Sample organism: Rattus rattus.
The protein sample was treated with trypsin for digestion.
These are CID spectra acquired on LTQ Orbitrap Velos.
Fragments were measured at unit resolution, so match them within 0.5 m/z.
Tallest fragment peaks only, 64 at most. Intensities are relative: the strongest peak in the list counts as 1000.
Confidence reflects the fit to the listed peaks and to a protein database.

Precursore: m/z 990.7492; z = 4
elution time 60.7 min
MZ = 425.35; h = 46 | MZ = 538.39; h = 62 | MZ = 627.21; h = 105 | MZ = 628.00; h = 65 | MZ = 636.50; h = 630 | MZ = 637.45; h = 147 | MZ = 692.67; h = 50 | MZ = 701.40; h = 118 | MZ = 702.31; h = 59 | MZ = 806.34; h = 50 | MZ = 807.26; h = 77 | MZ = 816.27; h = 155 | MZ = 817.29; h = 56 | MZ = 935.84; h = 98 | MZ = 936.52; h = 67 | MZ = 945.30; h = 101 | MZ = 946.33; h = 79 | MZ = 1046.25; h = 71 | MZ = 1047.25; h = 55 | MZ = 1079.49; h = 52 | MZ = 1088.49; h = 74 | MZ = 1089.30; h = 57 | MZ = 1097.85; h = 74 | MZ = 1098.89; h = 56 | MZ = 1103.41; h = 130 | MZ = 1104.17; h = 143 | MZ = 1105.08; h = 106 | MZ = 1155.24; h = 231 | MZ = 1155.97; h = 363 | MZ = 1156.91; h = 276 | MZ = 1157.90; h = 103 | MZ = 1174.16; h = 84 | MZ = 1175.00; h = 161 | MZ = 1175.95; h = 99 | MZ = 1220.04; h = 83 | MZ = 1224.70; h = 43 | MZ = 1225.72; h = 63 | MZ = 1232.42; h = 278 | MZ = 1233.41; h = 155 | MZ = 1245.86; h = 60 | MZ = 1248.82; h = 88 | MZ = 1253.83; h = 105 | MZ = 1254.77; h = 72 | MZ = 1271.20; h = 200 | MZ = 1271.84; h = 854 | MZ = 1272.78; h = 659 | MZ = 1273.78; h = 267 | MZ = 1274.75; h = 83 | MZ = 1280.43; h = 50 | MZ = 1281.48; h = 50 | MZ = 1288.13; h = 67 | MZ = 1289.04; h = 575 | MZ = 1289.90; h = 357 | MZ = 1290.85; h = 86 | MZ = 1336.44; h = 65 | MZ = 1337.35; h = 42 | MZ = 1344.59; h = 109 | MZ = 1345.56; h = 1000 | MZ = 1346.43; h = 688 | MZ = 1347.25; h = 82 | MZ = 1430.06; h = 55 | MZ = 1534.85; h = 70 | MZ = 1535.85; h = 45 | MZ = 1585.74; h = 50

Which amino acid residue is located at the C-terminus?
R (arginine).

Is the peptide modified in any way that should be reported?
Yes, as follows: acetylation on the N-terminus and an iTRAQ 8-plex tag on K17.

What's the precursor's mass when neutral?
The value is 3958.968 Da, the product of (m/z − 1.00728) and 4.

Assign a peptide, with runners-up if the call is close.
[Acetyl]-SAIQNLHSFDPFADASK[iTRAQ8plex]GDDLLPAGTEDYIHIR - high, 99%

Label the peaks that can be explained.
1345.56	b22 2+
1271.84	y11 or y32-H2O 3+
636.50	y11 2+
1289.04	b21 2+
1232.42	b20 2+
1155.24	b10
1175.00	b19 2+
816.27	y6
1103.41	y9
701.40	y5
627.21	b11 2+ or y11-H2O 2+
945.30	y7
935.84	y23 3+
1088.49	b17 2+
538.39	y4
1245.86	y20 2+
702.31	y5 iso1
817.29	y6 iso1
1079.49	b17-H2O 2+
806.34	b7
1585.74	b14

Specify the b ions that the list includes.
b7, b10, b14, b17, b19, b20, b21 and b22.

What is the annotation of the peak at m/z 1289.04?
That peak, m/z 1289.04, is b21 2+: the first 21 residues (SAIQNLHSFDPFADASKGDDL), charge 2+.

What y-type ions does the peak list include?
y4, y5, y6, y7, y9, y11, y20 and y23.

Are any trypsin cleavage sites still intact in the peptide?
The missed-cleavage count is 1, with no cut after K17.